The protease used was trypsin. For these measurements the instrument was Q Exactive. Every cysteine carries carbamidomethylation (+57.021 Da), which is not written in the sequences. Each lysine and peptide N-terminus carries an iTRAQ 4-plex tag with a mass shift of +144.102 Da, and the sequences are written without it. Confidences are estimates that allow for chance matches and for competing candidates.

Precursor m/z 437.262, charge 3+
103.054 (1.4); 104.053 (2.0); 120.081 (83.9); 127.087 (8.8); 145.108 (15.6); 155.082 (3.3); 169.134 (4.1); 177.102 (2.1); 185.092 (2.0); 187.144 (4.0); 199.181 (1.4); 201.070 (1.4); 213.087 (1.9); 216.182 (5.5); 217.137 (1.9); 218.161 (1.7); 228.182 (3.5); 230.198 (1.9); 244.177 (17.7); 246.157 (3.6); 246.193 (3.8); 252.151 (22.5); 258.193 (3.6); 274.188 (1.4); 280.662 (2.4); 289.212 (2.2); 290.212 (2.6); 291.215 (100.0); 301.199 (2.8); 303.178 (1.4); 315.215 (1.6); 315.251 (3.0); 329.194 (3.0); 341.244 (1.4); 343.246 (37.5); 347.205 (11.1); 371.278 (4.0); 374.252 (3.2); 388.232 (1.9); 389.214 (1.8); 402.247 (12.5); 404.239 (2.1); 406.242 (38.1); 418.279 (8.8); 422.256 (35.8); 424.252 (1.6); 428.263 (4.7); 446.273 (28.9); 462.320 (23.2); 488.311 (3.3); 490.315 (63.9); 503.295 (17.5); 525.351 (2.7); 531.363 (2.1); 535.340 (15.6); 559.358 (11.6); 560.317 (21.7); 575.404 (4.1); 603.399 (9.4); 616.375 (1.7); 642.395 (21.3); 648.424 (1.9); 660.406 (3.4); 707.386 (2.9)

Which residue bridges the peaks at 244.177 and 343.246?
The spacing of 99.069 matches valine (V), whose residue mass is 99.068.

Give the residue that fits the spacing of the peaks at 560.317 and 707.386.
The spacing comes out at 147.069. That corresponds to phenylalanine (F), residue mass 147.068.

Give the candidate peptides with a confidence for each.
VVFIFGPDK (99%)

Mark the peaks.
120.081 [F immonium]; 127.087 [GP-CO internal]; 145.108 [intact tag]; 155.082 [GP internal]; 185.092 [PD-CO internal]; 213.087 [PD internal]; 216.182 [a1]; 244.177 [b1]; 252.151 [y3++]; 274.188 [y1-NH3]; 280.662 [y4++]; 291.215 [y1]; 315.251 [a2]; 343.246 [b2]; 388.232 [y2-H2O]; 389.214 [y2-NH3]; 406.242 [y2]; 462.320 [a3]; 490.315 [b3]; 503.295 [y3]; 560.317 [y4]; 575.404 [a4]; 603.399 [b4]; 707.386 [y5]

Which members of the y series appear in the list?
y1, y2, y3, y4 and y5.

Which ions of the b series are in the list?
b1, b2, b3 and b4.